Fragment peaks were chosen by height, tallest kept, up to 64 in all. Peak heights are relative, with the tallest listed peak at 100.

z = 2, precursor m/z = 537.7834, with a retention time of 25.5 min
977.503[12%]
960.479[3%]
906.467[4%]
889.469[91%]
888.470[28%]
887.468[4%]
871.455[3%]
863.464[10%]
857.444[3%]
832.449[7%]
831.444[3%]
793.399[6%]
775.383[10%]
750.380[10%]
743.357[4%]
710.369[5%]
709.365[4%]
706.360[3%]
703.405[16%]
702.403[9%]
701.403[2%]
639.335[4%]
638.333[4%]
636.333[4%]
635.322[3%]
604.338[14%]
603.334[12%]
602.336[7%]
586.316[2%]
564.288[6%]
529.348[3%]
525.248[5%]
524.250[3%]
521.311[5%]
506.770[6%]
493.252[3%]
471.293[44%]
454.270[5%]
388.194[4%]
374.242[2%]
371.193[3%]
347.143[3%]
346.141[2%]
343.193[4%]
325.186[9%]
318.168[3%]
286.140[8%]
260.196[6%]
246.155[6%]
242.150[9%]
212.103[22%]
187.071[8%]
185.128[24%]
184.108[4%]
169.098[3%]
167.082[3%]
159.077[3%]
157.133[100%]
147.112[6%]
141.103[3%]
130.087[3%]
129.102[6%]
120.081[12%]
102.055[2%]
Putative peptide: PNINDNFLK
Match confidence: 0.99
Modifications: none | Calculated mass: 1073.5506 Da | Share of listed intensity explained: 18% | Backbone bonds with an ion: 7 of 8 | Protein match: LL-diaminopimelate aminotransferase (Amuc_1185, B2URC5) | Organism: Akkermansia muciniphila | Order not fixed by the main ion series: N6-F7
Peak annotations:
y1 147.11
y2 260.20
y4 521.31
y5 636.33
y6 750.38
y7 863.46
y8 977.50
b2 212.10
b3 325.19
y1-H2O 129.10
y1-NH3 130.09
y8-NH3 960.48
a2 184.11
immonium F 120.08
Probably mixed in: AIGEVMPNLK, charge 2, m/z 536.30; its peaks: b2 185.13, b3 242.15, b4 371.19, y3 374.24, y4 471.29, y6 701.40, y8 887.47

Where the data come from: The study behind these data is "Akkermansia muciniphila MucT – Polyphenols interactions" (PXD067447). Material from Akkermansia muciniphila ATCC BAA-835 was analysed. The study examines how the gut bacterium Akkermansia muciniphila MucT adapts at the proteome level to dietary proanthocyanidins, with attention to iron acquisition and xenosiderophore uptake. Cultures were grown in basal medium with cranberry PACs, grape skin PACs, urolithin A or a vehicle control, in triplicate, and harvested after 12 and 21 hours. Experimental condition: strain: MucT (ATCC BAA-835); material: cells; medium: basal medium; treatment: vehicle control; time: 21 h. The sample was digested using trypsin. Run on Orbitrap Exploris 480, fragmented with HCD.